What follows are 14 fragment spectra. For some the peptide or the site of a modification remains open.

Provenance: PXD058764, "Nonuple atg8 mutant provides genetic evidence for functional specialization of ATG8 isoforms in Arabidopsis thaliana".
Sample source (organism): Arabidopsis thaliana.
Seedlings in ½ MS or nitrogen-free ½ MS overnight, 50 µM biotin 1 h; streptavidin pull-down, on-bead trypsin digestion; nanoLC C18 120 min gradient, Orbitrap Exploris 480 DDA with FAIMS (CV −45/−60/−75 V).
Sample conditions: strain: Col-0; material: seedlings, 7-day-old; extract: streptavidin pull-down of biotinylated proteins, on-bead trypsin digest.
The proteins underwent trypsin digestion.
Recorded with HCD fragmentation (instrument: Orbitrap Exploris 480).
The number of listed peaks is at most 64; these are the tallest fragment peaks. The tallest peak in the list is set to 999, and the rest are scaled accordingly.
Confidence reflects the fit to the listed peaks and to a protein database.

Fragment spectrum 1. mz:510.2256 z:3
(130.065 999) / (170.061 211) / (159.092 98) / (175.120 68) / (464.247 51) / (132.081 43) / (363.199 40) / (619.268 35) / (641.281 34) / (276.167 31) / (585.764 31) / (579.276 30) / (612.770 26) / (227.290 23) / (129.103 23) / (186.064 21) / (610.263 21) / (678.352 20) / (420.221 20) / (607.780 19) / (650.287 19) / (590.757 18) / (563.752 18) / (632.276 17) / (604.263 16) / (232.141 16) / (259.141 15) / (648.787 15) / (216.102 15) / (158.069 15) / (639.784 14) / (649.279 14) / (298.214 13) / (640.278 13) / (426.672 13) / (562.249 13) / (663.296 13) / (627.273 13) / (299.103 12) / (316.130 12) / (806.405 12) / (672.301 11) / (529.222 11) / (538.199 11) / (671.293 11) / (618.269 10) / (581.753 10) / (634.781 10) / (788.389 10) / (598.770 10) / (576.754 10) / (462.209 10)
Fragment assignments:
- 175.120: y_1
- 276.167: y_2
- 363.199: y_3
- 420.221: y_4
- 259.141: y_5^2
- 462.209: y_12^3
Best hit: SGLEDYSQ[Deamidated]MPGSTR
Confidence in the match: low
Competing matches: SGLEDYSQMPGSTR via the M+1 peak - very low
Deamidation and a 13C precursor both add about 1 Da.

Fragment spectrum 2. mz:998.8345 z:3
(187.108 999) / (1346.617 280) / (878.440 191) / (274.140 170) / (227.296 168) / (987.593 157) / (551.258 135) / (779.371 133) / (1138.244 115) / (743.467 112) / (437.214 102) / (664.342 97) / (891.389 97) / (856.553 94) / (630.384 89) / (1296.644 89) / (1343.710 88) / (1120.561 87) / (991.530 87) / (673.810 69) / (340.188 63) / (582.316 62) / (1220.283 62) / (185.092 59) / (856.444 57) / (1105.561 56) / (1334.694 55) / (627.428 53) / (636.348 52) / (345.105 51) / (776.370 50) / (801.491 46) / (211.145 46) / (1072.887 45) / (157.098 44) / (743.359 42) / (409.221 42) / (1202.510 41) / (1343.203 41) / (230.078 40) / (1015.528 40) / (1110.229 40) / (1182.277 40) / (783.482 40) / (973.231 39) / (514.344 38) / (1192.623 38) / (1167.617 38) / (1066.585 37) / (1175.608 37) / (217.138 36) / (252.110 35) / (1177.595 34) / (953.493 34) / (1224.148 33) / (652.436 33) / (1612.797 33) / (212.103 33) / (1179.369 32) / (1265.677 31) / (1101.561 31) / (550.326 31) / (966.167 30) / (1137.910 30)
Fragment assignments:
- 776.370: y_8
- 891.389: y_9
- 1346.617: y_13
- 673.810: y_13^2
- 187.108: b_2
- 743.359: b_7
- 856.444: b_8
- 953.493: b_9
- 1066.585: b_10
- 340.188: internal PLE
- 550.326: internal PLPLE
- 582.316: internal PLELE
Best hit: VSEGELQIPLPLELEPMNIDNQASGSGR via the M+1 peak
Confidence in the match: fairly high
Molecular formula: C127H209N35O46S
Backbone bonds with an ion: 8 of 27
Residues whose order the peaks leave open: V1-S2, E3-Q7, P11-E15, P16-I19, N21-R28

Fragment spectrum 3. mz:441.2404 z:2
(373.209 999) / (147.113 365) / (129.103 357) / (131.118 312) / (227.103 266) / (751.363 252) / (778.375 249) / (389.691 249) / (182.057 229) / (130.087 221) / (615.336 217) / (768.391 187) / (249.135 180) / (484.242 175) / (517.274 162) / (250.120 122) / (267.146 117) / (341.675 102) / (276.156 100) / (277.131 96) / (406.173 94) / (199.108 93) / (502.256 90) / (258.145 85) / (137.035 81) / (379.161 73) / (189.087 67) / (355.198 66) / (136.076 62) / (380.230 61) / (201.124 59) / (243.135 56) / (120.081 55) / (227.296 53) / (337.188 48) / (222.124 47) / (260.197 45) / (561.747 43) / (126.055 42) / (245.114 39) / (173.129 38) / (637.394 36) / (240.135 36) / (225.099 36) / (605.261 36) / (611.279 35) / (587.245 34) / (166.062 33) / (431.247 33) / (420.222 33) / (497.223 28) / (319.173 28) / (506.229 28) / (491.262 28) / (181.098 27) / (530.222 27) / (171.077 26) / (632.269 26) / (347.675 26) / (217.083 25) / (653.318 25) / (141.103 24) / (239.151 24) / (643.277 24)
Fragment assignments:
- 147.113: y_1
- 276.156: y_2
- 373.209: y_3
- 502.256: y_4
- 615.336: y_5
- 768.391: y_6
- 267.146: b_2
- 380.230: b_3
- 129.103: y_1-H2O
- 130.087: y_1-NH3
- 258.145: y_2-H2O
- 355.198: y_3-H2O
- 484.242: y_4-H2O
- 751.363: y_6-NH3
- 249.135: b_2-H2O
- 491.262: b_4-H2O
- 239.151: a_2
- 199.108: internal EP-CO
- 227.103: internal EP
- 243.135: internal LE
Best hit: LH[Oxidation]LEPEK
Confidence in the match: fairly high
Molecular formula: C39H64N10O13
Backbone bonds with an ion: 6 of 6
Source protein: Phragmoplastin DRP1C (DRP1C, Q8LF21)
Organism: Arabidopsis thaliana
Residues whose order the peaks leave open: none

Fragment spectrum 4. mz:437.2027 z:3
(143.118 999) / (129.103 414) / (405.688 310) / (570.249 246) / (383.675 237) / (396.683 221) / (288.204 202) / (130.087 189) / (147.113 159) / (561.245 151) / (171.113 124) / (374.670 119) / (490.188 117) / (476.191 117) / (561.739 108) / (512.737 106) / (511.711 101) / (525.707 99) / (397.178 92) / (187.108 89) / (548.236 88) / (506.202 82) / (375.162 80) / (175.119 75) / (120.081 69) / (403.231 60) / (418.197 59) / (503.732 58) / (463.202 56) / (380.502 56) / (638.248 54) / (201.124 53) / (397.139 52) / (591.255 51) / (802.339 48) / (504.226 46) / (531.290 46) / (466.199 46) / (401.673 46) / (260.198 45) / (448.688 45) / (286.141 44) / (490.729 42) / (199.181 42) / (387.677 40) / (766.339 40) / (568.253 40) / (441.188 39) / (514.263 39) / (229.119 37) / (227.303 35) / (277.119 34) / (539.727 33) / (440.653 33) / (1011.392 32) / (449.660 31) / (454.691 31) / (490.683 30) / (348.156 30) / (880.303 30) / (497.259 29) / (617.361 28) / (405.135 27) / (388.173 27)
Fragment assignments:
- 147.113: y_1
- 260.198: y_2
- 463.202: y_8^2
- 512.737: y_9^2
- 570.249: y_10^2
- 380.502: y_10^3
- 418.197: y_11^3
- 171.113: b_2
- 286.141: b_3
- 129.103: y_1-H2O
- 130.087: y_1-NH3
- 454.691: y_8-NH3^2
- 503.732: y_9-H2O^2
- 504.226: y_9-NH3^2
- 561.245: y_10-H2O^2
- 561.739: y_10-NH3^2
- 143.118: a_2
Best hit: GLDVDPTNEALK plus a calcium ion in place of two protons (+37.947 Da), site not determined
Confidence in the match: low

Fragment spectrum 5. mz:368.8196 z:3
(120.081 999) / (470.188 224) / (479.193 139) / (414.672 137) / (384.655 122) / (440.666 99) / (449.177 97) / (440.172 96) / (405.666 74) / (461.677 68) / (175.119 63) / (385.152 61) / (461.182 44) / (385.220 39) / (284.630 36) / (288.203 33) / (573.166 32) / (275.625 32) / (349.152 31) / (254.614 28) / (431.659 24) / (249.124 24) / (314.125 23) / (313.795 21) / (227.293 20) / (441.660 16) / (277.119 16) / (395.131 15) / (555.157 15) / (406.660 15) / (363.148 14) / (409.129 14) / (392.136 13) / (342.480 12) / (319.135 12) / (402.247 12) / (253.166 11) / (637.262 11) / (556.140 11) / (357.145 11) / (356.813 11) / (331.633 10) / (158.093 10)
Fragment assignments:
- 175.119: y_1
- 288.203: y_2
- 402.247: y_3
- 349.152: y_5^2
- 414.672: y_6^2
- 479.193: y_7^2
- 277.119: b_2
- 158.093: y_1-NH3
- 385.220: y_3-NH3
- 405.666: y_6-H2O^2
- 470.188: y_7-H2O^2
- 249.124: a_2
- 363.148: parent-NH3^3
- 556.140: internal EME[Cation:Ca]Q
- 120.081: imm. F
Best hit: FEMEQNLR + a calcium ion in place of two protons (+37.947 Da) (site open)
Confidence in the match: fairly high
Source protein: Keratin, type I cytoskeletal 9 (KRT9, P35527)
Organism: Homo sapiens

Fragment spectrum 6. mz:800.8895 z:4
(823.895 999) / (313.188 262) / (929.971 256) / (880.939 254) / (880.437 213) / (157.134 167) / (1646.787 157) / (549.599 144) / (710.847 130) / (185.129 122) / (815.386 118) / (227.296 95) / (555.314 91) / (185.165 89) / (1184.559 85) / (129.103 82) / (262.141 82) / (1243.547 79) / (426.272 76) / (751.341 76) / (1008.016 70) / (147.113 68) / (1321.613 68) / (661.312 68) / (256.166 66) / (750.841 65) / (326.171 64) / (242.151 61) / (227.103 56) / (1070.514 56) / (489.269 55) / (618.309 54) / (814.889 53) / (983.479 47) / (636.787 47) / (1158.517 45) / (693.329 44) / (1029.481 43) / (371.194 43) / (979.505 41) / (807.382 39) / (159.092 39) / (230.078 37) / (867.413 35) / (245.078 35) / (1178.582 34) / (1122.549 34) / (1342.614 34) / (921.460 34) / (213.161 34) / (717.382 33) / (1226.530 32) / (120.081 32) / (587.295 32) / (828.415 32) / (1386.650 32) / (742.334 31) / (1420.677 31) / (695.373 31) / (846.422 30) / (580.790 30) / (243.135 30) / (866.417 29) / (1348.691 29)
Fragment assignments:
- 147.113: y_1
- 262.141: y_2
- 489.269: y_4
- 618.309: y_5
- 717.382: y_6
- 846.422: y_7
- 983.479: y_8
- 1070.514: y_9
- 1184.559: y_10
- 1321.613: y_11
- 661.312: y_11^2
- 1420.677: y_12
- 710.847: y_12^2
- 1646.787: y_14
- 823.895: y_14^2
- 549.599: y_14^3
- 880.437: y_15^2
- 587.295: y_15^3
- 929.971: y_16^2
- 979.505: y_17^2
- 1008.016: y_18^2
- 1122.549: y_20^2
- 185.129: b_2
- 313.188: b_3
- 426.272: b_4
- 555.314: b_5
- 828.415: b_8
- 1243.547: b_12
- 1342.614: b_13
- 129.103: y_1-H2O
- 814.889: y_14-H2O^2
- 815.386: y_14-NH3^2
- 921.460: y_16-NH3^2
- 695.373: b_7-H2O
- 1226.530: b_12-NH3
- 157.134: a_2
- 185.165: internal VI-CO
- 213.161: internal VI
- 227.103: internal PE
- 230.078: internal NN[Deamidated]
- 242.151: internal LQ
- 243.135: internal LE
- 245.078: internal DE
- 256.166: internal GVV
- 326.171: internal PEV
- 371.194: internal QLE
- 880.939: y_15^2 13C
Best hit: ALQLESADENN[Deamidated]GVVIPEVHNSHEVENLDK
Confidence in the match: medium
Competing matches: ALQLESADEN[Deamidated]NGVVIPEVHNSHEVENLDK - very low
Same sequence; the site is what is uncertain.

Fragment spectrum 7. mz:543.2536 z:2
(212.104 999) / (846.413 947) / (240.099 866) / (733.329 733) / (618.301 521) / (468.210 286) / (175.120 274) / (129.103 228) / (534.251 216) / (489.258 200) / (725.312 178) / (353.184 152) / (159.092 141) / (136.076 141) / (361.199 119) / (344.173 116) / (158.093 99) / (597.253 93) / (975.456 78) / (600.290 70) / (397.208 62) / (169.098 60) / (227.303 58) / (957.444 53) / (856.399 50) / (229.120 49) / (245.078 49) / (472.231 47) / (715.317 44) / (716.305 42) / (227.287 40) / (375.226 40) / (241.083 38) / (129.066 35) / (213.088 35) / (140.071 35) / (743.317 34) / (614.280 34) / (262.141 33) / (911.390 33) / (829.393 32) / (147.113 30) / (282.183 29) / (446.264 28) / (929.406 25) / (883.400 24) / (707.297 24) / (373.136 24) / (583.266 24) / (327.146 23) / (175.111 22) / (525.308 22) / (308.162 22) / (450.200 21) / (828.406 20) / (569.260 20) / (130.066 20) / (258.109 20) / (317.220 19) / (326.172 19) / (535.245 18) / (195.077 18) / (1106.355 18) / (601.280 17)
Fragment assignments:
- 175.120: y_1
- 361.199: y_2
- 489.258: y_3
- 618.301: y_4
- 733.329: y_5
- 846.413: y_6
- 957.444: y_7
- 240.099: b_2
- 353.184: b_3
- 468.210: b_4
- 597.253: b_5
- 725.312: b_6
- 911.390: b_7
- 158.093: y_1-NH3
- 344.173: y_2-NH3
- 472.231: y_3-NH3
- 600.290: y_4-H2O
- 601.280: y_4-NH3
- 715.317: y_5-H2O
- 716.305: y_5-NH3
- 828.406: y_6-H2O
- 829.393: y_6-NH3
- 450.200: b_4-H2O
- 707.297: b_6-H2O
- 212.104: a_2
- 569.260: a_5
- 883.400: a_7
- 534.251: parent-H2O^2
- 229.120: internal ID
- 245.078: internal DE
- 258.109: internal EQ
- 373.136: internal DEQ
- 159.092: imm. W
Best hit: QE[Dehydrated]IDEQWR
Confidence in the match: fairly high
Molecular formula: C47H68N14O16
Backbone bonds with an ion: 7 of 7
Source protein: Sucrose-phosphate synthase 1 (SPS1, Q94BT0)
Organism: Arabidopsis thaliana
Residues whose order the peaks leave open: none

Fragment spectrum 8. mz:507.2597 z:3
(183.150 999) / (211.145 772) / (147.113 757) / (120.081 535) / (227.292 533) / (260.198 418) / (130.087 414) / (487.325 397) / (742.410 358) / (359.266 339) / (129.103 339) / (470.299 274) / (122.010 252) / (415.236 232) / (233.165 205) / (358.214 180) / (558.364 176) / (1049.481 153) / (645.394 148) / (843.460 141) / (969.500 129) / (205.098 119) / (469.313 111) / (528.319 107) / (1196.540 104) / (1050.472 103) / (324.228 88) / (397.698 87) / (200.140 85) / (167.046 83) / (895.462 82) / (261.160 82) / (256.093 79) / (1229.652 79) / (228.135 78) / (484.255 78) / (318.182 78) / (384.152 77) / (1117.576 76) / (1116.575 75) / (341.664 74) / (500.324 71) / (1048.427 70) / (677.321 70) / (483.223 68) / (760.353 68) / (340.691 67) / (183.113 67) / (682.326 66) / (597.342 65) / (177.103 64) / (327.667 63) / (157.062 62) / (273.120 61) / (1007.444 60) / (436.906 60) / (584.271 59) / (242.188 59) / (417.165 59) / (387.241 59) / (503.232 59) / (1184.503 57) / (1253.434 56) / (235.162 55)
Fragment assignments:
- 147.113: y_1
- 260.198: y_2
- 359.266: y_3
- 487.325: y_4
- 558.364: y_5
- 645.394: y_6
- 742.410: y_7
- 843.460: y_8
- 1049.481: y_10
- 1196.540: y_11
- 211.145: b_2
- 324.228: b_3
- 528.319: b_5
- 677.321: b_6
- 129.103: y_1-H2O
- 130.087: y_1-NH3
- 242.188: y_2-H2O
- 469.313: y_4-H2O
- 470.299: y_4-NH3
- 760.353: b_7-H2O
- 183.150: a_2
- 500.324: a_5
- 177.103: internal FG-CO
- 200.140: internal QV-CO
- 205.098: internal FG
- 228.135: internal QV
- 233.165: internal LF-CO
- 256.093: internal D[Dehydrated]SA
- 261.160: internal LF
- 318.182: internal LFG
- 358.214: internal PLF
- 384.152: internal D[Dehydrated]SAQ
- 415.236: internal PLFG
- 120.081: imm. F
Best hit: LPLFGC[Methylthio]TD[Dehydrated]SAQVLK
Confidence in the match: fairly high
Molecular formula: C68H110N16O19S2
Backbone bonds with an ion: 12 of 13
Residues whose order the peaks leave open: L1-P2

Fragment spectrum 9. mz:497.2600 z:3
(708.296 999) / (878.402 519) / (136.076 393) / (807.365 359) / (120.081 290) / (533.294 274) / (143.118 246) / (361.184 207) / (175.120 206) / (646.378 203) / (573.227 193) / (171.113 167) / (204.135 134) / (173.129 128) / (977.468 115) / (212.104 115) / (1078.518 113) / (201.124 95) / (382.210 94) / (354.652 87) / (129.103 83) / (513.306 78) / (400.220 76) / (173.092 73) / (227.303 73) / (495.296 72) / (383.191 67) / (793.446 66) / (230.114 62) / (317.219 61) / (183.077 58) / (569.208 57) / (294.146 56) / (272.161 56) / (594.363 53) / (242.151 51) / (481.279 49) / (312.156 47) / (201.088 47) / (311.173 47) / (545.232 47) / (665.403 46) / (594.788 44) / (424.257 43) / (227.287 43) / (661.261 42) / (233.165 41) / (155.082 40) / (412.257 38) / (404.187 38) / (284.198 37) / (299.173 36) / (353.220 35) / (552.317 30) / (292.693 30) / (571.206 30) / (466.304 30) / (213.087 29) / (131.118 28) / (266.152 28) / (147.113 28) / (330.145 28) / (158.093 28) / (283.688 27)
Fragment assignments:
- 175.120: y_1
- 361.184: y_3
- 545.232: y_5
- 708.296: y_6
- 354.652: y_6^2
- 807.365: y_7
- 404.187: y_7^2
- 878.402: y_8
- 977.468: y_9
- 1078.518: y_10
- 171.113: b_2
- 284.198: b_3
- 412.257: b_4
- 513.306: b_5
- 158.093: y_1-NH3
- 594.788: y_11-H2O^2
- 495.296: b_5-H2O
- 594.363: b_6-H2O
- 665.403: b_7-H2O
- 143.118: a_2
- 173.129: internal TV-CO
- 201.124: internal TV
- 212.104: internal QT-H2O
- 230.114: internal QT
- 242.151: internal IQ
- 272.161: internal TVA
- 299.173: internal GIQ
- 400.220: internal GIQT
- 136.076: imm. Y
Best hit: LGIQTVAVYS[Dehydrated]DADR
Confidence in the match: low
Competing matches: LGIQTVAVYSD[Dehydrated]ADR - low
Same sequence; the site is what is uncertain.

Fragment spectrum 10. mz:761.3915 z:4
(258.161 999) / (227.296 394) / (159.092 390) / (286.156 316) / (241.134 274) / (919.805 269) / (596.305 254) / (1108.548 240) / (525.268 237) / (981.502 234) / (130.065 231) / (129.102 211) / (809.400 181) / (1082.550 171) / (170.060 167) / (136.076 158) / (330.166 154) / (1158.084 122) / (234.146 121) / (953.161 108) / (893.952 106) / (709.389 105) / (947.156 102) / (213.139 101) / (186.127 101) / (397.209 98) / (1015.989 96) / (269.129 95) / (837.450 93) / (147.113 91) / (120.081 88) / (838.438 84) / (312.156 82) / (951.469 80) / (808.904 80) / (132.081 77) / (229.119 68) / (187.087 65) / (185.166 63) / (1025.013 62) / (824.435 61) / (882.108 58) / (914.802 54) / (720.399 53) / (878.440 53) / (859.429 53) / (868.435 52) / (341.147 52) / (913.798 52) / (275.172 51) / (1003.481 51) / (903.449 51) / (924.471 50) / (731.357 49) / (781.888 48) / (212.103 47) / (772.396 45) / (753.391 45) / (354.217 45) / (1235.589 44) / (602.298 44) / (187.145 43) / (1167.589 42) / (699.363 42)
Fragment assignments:
- 147.113: y_1
- 234.146: y_2
- 397.209: y_3
- 525.268: y_5
- 596.305: y_6
- 709.389: y_7
- 837.450: y_9
- 981.502: y_11
- 1082.550: y_12
- 808.904: y_17^2
- 893.952: y_19^2
- 951.469: y_20^2
- 1015.989: y_21^2
- 1108.548: y_23^2
- 1158.084: y_24^2
- 772.396: y_24^3
- 882.108: y_27^3
- 919.805: y_28^3
- 286.156: b_2
- 1167.589: b_23^2
- 129.102: y_1-H2O
- 258.161: a_2
- 229.119: internal ID
- 312.156: internal IDT-H2O
- 330.166: internal IDT
- 136.076: imm. Y
- 159.092: imm. W
Best hit: WVIDTIVGKEDGIGVENLTGSGAIAGAYSK plus a sodium ion in place of a proton (+21.982 Da), site not determined
Confidence in the match: fairly high

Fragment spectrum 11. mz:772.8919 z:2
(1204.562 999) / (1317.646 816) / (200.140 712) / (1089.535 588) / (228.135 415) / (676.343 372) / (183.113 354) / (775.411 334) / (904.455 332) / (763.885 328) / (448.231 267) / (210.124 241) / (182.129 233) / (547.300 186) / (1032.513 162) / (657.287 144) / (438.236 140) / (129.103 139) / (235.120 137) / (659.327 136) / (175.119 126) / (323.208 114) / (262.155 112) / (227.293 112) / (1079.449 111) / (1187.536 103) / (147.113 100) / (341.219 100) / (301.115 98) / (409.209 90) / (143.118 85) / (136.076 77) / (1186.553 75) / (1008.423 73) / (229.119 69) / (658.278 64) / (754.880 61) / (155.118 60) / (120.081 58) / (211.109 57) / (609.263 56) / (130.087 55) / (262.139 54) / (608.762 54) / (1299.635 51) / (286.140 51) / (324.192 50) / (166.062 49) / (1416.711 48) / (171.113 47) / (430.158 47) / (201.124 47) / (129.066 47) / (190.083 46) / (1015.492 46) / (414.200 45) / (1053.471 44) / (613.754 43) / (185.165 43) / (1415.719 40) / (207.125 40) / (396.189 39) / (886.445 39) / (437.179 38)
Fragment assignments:
- 175.119: y_1
- 262.155: y_2
- 448.231: y_3
- 547.300: y_4
- 676.343: y_5
- 775.411: y_6
- 904.455: y_7
- 1032.513: y_8
- 1089.535: y_9
- 1204.562: y_10
- 1317.646: y_11
- 659.327: y_11^2
- 1416.711: y_12
- 228.135: b_2
- 341.219: b_3
- 886.445: y_7-H2O
- 1015.492: y_8-NH3
- 1186.553: y_10-H2O
- 1187.536: y_10-NH3
- 1299.635: y_11-H2O
- 210.124: b_2-H2O
- 211.109: b_2-NH3
- 323.208: b_3-H2O
- 324.192: b_3-NH3
- 438.236: b_4-H2O
- 200.140: a_2
- 763.885: parent-H2O^2
- 201.124: internal LN[Deamidated]-CO
- 229.119: internal LN[Deamidated]
- 286.140: internal LN[Deamidated]G
- 301.115: internal N[Deamidated]GQ
- 414.200: internal LN[Deamidated]GQ
- 430.158: internal N[Deamidated]GQE
Best hit: QVLN[Deamidated]GQEVEVWSR
Confidence in the match: high
Molecular formula: C67H105N19O23
Backbone bonds with an ion: 12 of 12
Residues whose order the peaks leave open: none

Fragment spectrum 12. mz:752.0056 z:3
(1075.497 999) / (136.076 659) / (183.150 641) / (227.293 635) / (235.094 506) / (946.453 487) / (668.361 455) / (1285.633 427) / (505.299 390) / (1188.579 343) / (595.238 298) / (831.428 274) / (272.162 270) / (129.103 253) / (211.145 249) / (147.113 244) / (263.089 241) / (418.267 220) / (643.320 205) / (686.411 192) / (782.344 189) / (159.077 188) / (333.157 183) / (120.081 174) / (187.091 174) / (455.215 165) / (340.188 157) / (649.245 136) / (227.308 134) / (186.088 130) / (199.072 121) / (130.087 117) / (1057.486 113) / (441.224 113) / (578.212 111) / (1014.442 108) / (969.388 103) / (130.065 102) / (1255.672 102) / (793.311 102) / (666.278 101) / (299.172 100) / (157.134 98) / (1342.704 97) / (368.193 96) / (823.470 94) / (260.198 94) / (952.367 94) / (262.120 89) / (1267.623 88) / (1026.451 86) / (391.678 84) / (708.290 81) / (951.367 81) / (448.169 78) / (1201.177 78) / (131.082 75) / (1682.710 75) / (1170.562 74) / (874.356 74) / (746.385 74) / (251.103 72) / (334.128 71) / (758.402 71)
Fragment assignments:
- 147.113: y_1
- 260.198: y_2
- 418.267: y_4
- 505.299: y_5
- 668.361: y_6
- 831.428: y_7
- 946.453: y_8
- 1075.497: y_9
- 1188.579: y_10
- 1285.633: y_11
- 643.320: y_11^2
- 263.089: b_2
- 334.128: b_3
- 448.169: b_4
- 595.238: b_5
- 666.278: b_6
- 969.388: b_9
- 129.103: y_1-H2O
- 130.087: y_1-NH3
- 1057.486: y_9-H2O
- 1170.562: y_10-H2O
- 1267.623: y_11-H2O
- 578.212: b_5-NH3
- 649.245: b_6-NH3
- 951.367: b_9-H2O
- 235.094: a_2
- 131.082: internal AS-CO
- 159.077: internal AS
- 183.150: internal PI-CO
- 186.088: internal AN
- 211.145: internal PI
- 251.103: internal YS
- 262.120: internal NF
- 272.162: internal SAL
- 299.172: internal LAN
- 333.157: internal ANF
- 340.188: internal EPI
- 455.215: internal PIED
- 120.081: imm. F
- 136.076: imm. Y
- 952.367: b_9-H2O 13C
Best hit: C[Methylthio]LANFASSEPIEDYYSSALK
Confidence in the match: high
Molecular formula: C99H148N22O34S2
Backbone bonds with an ion: 15 of 19
Residues whose order the peaks leave open: C1-L2, S7-E9, S17-A18

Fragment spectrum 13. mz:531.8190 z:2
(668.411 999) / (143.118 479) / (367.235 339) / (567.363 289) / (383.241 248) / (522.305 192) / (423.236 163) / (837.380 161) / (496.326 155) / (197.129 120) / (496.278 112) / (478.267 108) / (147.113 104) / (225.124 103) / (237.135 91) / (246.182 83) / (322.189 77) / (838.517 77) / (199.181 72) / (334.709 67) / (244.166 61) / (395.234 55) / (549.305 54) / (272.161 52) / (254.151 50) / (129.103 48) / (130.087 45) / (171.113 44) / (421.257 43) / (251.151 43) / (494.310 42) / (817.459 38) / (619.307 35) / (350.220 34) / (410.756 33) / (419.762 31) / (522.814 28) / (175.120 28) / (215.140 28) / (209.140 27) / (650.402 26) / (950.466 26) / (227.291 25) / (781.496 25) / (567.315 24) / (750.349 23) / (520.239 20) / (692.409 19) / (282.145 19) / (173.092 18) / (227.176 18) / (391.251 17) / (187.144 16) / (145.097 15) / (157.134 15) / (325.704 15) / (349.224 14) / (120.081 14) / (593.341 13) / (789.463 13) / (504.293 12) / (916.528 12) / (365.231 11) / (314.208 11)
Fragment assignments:
- 147.113: y_1
- 246.182: y_2
- 383.241: y_3
- 496.326: y_4
- 567.363: y_5
- 668.411: y_6
- 334.709: y_6^2
- 781.496: y_7
- 391.251: y_7^2
- 838.517: y_8
- 419.762: y_8^2
- 225.124: b_2
- 282.145: b_3
- 395.234: b_4
- 496.278: b_5
- 567.315: b_6
- 817.459: b_8
- 916.528: b_9
- 129.103: y_1-H2O
- 130.087: y_1-NH3
- 365.231: y_3-H2O
- 650.402: y_6-H2O
- 325.704: y_6-H2O^2
- 410.756: y_8-H2O^2
- 478.267: b_5-H2O
- 549.305: b_6-H2O
- 197.129: a_2
- 254.151: a_3
- 367.235: a_4
- 789.463: a_8
- 522.814: parent-H2O^2
- 143.118: internal LG-CO
- 145.097: internal TA-CO
- 171.113: internal LG
- 173.092: internal TA
- 187.144: internal IT-CO
- 209.140: internal HV-CO
- 215.140: internal IT
- 237.135: internal HV
- 251.151: internal IH
- 272.161: internal GIT
- 322.189: internal AIH
- 350.220: internal IHV
- 421.257: internal AIHV
- 423.236: internal TAIH
Best hit: [Glu->pyro-Glu]-ELGITAIHVK
Confidence in the match: medium

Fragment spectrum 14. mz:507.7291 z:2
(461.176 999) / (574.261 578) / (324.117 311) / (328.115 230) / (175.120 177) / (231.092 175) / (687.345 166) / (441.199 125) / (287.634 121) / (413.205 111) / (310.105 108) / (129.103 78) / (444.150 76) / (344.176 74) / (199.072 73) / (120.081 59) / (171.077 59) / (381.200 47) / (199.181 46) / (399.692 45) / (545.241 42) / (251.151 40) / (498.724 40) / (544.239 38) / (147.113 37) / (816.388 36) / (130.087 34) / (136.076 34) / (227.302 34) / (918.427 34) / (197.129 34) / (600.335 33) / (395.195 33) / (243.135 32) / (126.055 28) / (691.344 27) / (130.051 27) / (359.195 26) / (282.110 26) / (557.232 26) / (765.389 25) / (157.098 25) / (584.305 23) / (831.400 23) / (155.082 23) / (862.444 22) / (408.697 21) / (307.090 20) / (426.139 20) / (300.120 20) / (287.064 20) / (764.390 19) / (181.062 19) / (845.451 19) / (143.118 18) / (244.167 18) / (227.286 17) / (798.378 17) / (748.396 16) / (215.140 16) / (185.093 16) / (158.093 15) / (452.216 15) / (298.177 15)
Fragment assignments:
- 175.120: y_1
- 324.117: y_2
- 461.176: y_3
- 574.261: y_4
- 287.634: y_4^2
- 687.345: y_5
- 344.176: y_5^2
- 816.388: y_6
- 408.697: y_6^2
- 452.216: y_7^2
- 199.072: b_2
- 328.115: b_3
- 441.199: b_4
- 691.344: b_6
- 158.093: y_1-NH3
- 307.090: y_2-NH3
- 444.150: y_3-NH3
- 557.232: y_4-NH3
- 798.378: y_6-H2O
- 399.692: y_6-H2O^2
- 181.062: b_2-H2O
- 310.105: b_3-H2O
- 171.077: a_2
- 300.120: a_3
- 413.205: a_4
- 498.724: parent-H2O^2
- 215.140: internal EL-CO
- 243.135: internal EL
- 251.151: internal IH
- 287.064: internal HC[Methylthio]
Best hit: E[Dehydrated]SELIHC[Methylthio]R
Confidence in the match: medium
Competing matches: ES[Dehydrated]ELIHC[Methylthio]R - very low
Same sequence; the site is what is uncertain.
Source protein: Chlorophyll a-b binding protein 6, chloroplastic (LHCA1, Q01667)
Organism: Arabidopsis thaliana